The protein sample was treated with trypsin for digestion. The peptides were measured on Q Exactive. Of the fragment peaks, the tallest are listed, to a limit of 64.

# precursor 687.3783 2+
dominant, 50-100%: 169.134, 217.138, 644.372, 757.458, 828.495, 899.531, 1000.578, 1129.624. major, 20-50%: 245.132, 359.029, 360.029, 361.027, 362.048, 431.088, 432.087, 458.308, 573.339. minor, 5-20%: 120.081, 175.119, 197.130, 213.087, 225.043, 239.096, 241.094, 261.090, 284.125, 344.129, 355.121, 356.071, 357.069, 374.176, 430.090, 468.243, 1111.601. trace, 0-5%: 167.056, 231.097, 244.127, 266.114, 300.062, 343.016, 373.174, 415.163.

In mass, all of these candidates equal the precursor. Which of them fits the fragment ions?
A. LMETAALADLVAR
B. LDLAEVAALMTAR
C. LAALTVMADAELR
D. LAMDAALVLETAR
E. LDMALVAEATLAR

Option A.

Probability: 99%
Fragment ions: 175.119 y1; 213.087 internal-ET-H2O; 217.138 a2; 231.097 internal-ET; 245.132 b2; 261.090 internal-ME; 373.174 internal-ETAA; 374.176 b3; 458.308 y4; 573.339 y5; 644.372 y6; 757.458 y7; 828.495 y8; 899.531 y9; 1000.578 y10; 1129.624 y11